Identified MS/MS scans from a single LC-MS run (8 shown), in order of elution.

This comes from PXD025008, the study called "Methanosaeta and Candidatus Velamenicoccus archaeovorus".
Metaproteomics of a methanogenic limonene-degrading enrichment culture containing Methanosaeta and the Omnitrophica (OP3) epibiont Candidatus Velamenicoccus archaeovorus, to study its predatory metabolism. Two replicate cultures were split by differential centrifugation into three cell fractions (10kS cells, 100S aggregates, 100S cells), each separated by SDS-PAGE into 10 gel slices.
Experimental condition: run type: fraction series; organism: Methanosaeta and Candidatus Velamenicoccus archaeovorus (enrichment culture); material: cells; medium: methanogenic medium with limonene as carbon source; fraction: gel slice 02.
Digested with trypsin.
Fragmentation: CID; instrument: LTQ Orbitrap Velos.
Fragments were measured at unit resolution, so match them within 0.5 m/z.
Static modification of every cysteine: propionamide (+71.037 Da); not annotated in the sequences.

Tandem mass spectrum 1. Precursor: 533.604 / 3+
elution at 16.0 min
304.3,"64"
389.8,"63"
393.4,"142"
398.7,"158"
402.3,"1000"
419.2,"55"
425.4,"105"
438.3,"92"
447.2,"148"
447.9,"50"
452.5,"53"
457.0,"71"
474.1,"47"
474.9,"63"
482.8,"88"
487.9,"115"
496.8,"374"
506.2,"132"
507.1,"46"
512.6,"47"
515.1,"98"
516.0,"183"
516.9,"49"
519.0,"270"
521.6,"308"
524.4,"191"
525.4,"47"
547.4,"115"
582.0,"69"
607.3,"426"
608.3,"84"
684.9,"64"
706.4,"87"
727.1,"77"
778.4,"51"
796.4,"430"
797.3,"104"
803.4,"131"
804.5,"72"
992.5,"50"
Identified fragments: 419.2 [y4] | 506.2 [y5 +S] | 607.3 [y6 +T] | 304.3 [y6^2+] | 706.4 [y7 +V] | 803.4 [y8 +P] | 402.3 [y8^2+] | 796.4 [b7] | 398.7 [b7^2+] | 447.2 [b8^2+ +P] | 992.5 [b9 +V] | 496.8 [b9^2+] | 547.4 [b10^2+ +T] | 727.1 [b14^2+] | 393.4 [y8-18^2+] | 684.9 [y13-18^2+] | 778.4 [b7-18] | 389.8 [b7-18^2+] | 438.3 [b8-18^2+] | 487.9 [b9-18^2+] | 507.1 [y5 isotope] | 608.3 [y6 isotope] | 797.3 [b7 isotope] | 804.5 [y8 isotope]
Match: LVHESETPVTSSGQK (almost certain, 99%)

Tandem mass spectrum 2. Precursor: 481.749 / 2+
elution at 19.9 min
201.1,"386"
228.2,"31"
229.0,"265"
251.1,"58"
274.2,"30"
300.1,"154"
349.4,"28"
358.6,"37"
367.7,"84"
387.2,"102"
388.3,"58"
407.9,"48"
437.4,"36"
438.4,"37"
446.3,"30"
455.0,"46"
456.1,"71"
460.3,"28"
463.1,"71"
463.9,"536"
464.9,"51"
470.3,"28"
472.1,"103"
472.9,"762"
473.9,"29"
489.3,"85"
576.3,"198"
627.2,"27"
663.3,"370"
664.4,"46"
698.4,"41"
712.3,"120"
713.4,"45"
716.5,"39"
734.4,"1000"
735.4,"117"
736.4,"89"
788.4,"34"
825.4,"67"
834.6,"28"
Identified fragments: 274.2 [y2 +VR] | 388.3 [y3 +N] | 489.3 [y4 +T] | 576.3 [y5 +S] | 663.3 [y6 +S] | 734.4 [y7 +A] | 367.7 [y7^2+] | 229.0 [b2 +DI] | 300.1 [b3 +A] | 387.2 [b4 +S] | 788.4 [b8] | 456.1 [b5-18] | 201.1 [a2] | 446.3 [a5] | 472.9 [precursor-18^2+] | 664.4 [y6 isotope] | 735.4 [y7 isotope]
Match: DIASSTNVR (almost certain, 99%)

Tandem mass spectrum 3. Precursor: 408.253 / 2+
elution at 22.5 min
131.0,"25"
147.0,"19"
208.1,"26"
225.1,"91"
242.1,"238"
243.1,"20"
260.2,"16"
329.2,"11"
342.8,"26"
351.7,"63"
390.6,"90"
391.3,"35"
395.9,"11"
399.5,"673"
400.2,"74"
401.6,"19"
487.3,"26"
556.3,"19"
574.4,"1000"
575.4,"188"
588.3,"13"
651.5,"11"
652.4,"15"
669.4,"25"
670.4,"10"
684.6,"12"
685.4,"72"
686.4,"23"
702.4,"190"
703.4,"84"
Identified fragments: 260.2 [y2 +LK] | 487.3 [y4 +NL] | 574.4 [y5 +S] | 702.4 [y6 +Q] | 351.7 [y6^2+] | 242.1 [b2 +IQ] | 329.2 [b3 +S] | 669.4 [b6 +NLL] | 685.4 [y6-17] | 342.8 [y6-18^2+] | 225.1 [b2-17] | 399.5 [precursor-18^2+] | 575.4 [y5 isotope] | 670.4 [b6 isotope] | 686.4 [y6-17 isotope] | 703.4 [y6 isotope]
Match: IQSNLLK (almost certain, 99%)

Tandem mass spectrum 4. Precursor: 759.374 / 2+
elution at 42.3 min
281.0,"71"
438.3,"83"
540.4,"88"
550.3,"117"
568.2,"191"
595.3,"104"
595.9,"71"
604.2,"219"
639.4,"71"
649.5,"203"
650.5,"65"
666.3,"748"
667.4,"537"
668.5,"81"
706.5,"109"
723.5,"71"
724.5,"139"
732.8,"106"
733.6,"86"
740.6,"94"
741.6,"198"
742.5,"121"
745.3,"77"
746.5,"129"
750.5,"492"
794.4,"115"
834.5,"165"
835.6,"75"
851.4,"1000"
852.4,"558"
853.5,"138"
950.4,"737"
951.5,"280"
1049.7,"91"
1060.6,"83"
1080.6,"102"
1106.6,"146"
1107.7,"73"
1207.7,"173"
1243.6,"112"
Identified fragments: 438.3 [y3 +YQK] | 666.3 [y5 +PM] | 794.4 [y6 +Q] | 851.4 [y7 +G] | 950.4 [y8 +V] | 1049.7 [y9 +V] | 1106.6 [y10 +G] | 1207.7 [y11 +T] | 604.2 [y11^2+] | 568.2 [b5] | 724.5 [b7 +VG] | 1080.6 [b10 +QPM] | 1243.6 [b11 +Y] | 595.3 [y11-18^2+] | 550.3 [b5-18] | 540.4 [a5] | 639.4 [a6] | 750.5 [precursor-18^2+] | 951.5 [y8 isotope] | 1107.7 [y10 isotope]
Match: FYTGVVGQPMYQK (almost certain, 99%)

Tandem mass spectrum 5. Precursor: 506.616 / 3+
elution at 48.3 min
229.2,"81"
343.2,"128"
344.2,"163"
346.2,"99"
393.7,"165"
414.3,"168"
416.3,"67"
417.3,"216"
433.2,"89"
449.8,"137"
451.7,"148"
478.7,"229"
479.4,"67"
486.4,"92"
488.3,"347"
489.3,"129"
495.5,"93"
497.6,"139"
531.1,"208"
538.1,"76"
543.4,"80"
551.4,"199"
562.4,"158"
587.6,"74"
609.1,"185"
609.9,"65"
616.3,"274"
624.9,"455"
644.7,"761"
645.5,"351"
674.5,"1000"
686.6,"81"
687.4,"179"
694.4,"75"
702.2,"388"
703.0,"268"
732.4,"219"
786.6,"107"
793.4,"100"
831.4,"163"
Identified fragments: 346.2 [y3 +QAK] | 417.3 [y4 +A] | 488.3 [y5 +A] | 616.3 [y6 +Q] | 687.4 [y7 +A] | 344.2 [y7^2+] | 786.6 [y8 +V] | 393.7 [y8^2+] | 478.7 [y10^2+ +GI] | 543.4 [y11^2+ +E] | 624.9 [y12^2+ +Y] | 674.5 [y13^2+ +V] | 433.2 [b4] | 562.4 [b5 +E] | 732.4 [b7 +GI] | 831.4 [b8 +V] | 416.3 [b8^2+] | 451.7 [b9^2+ +A] | 551.4 [b11^2+ +QA] | 686.6 [b14^2+ +AQA] | 489.3 [y5 isotope]
Match: GIVYEGIVAQAAQAK (almost certain, 99%)

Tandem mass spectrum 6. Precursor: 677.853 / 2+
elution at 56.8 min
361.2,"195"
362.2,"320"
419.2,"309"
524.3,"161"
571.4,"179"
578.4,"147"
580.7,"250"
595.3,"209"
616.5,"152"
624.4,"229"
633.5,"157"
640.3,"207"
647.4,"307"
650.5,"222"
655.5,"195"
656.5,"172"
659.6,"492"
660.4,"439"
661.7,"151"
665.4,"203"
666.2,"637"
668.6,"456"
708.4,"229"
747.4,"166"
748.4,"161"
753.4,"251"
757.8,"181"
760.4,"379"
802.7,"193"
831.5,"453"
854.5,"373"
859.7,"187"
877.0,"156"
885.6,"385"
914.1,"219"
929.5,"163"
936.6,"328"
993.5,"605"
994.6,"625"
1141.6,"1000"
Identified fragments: 362.2 [y3 +SQK] | 419.2 [y4 +G] | 647.4 [y6 +DI] | 760.4 [y7 +L] | 831.5 [y8 +A] | 994.6 [y9 +Y] | 1141.6 [y10 +F] | 571.4 [y10^2+] | 361.2 [b3 +NVF] | 524.3 [b4 +Y] | 595.3 [b5 +A] | 708.4 [b6 +L] | 936.6 [b8 +DI] | 993.5 [b9 +G] | 578.4 [b5-17] | 668.6 [precursor-18^2+]
Match: NVFYALDIGSQK (almost certain, 99%)

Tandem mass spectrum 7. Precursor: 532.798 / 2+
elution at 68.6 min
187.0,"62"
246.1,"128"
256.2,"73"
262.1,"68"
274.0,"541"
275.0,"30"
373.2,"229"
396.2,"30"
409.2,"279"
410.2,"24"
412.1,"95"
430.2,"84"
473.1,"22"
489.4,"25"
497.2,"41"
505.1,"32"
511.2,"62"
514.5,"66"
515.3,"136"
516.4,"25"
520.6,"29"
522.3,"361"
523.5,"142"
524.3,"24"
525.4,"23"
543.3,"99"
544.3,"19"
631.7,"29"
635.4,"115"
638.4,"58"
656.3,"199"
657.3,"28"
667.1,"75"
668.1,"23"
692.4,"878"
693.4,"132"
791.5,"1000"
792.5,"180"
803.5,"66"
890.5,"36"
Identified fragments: 262.1 [y2 +SR] | 409.2 [y3 +F] | 522.3 [y4 +I] | 635.4 [y5 +L] | 692.4 [y6 +G] | 791.5 [y7 +V] | 396.2 [y7^2+] | 489.4 [y8^2+ +W] | 274.0 [b2 +SW] | 373.2 [b3 +V] | 430.2 [b4 +G] | 543.3 [b5 +L] | 656.3 [b6 +I] | 803.5 [b7 +F] | 890.5 [b8 +S] | 256.2 [b2-18] | 412.1 [b4-18] | 638.4 [b6-18] | 246.1 [a2] | 515.3 [a5] | 523.5 [precursor-18^2+] | 410.2 [y3 isotope] | 544.3 [b5 isotope] | 657.3 [b6 isotope] | 693.4 [y6 isotope] | 792.5 [y7 isotope]
Match: SWVGLIFSR (almost certain, 99%)

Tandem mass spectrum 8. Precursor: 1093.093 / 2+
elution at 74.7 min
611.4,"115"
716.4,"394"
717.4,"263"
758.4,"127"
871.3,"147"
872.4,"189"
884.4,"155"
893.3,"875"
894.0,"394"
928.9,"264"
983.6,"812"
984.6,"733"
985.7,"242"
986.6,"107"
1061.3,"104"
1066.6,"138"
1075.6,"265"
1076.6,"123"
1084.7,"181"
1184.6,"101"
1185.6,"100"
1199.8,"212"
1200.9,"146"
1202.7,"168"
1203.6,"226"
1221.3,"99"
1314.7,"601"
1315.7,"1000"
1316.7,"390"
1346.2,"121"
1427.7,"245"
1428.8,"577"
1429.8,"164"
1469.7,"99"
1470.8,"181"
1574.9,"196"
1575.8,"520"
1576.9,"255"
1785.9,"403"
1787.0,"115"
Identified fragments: 716.4 [y6] | 983.6 [y9 +PGI] | 1199.8 [y11 +DT] | 1314.7 [y12 +D] | 1427.7 [y13 +I] | 1574.9 [y14 +F] | 893.3 [y16^2+ +PI] | 758.4 [b7] | 1202.7 [b11] | 1469.7 [b14 +PGI] | 1066.6 [y10-18] | 1184.6 [b11-18] | 611.4 [b6 or y5-18] | 1200.9 [y11 isotope]
Match: LSEAPIFIDDTPGISVLELR (highly likely, 90%)